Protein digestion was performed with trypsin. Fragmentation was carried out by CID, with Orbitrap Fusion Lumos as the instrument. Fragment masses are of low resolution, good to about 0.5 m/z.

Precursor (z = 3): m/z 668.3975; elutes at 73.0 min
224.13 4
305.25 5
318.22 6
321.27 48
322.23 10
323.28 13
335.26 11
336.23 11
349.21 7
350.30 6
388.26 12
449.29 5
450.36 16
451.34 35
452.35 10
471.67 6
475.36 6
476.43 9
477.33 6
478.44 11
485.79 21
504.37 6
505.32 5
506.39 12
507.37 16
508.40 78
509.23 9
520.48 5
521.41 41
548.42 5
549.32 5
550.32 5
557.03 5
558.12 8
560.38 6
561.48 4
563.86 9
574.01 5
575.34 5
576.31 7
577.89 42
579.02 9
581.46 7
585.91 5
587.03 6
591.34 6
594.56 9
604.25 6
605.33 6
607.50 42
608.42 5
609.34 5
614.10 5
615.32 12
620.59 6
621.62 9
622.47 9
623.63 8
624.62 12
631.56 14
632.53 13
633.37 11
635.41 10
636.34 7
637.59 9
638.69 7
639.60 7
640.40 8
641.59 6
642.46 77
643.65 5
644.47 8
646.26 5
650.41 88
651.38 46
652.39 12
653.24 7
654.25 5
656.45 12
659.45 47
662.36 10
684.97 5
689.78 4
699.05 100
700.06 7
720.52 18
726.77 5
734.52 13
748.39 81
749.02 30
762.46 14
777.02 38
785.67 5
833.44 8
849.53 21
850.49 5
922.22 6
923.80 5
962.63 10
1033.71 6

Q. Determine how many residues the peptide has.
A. Residue count: 14.

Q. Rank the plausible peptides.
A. [+304.2071]-IGSAEAHAIELVGK[+304.2071] [99%]

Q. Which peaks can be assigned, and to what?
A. y1 = 451.34 | y2 = 508.40 | y3 = 607.50 | y4 = 720.52 | y5 = 849.53 | y6 = 962.63 | y7 = 1033.71 | y8^2+ = 585.91 | y9^2+ = 621.62 | b2 = 475.36 | b5 = 762.46 | b6 = 833.44 | b7^2+ = 485.79 | b8^2+ = 521.41 | b9^2+ = 577.89 | b10^2+ = 642.46 | b11^2+ = 699.05 | b12^2+ = 748.39 | b13^2+ = 777.02 | b4-H2O = 615.32 | y1 iso1 = 452.35 | y2 iso1 = 509.23 | y3 iso1 = 608.42 | y5 iso1 = 850.49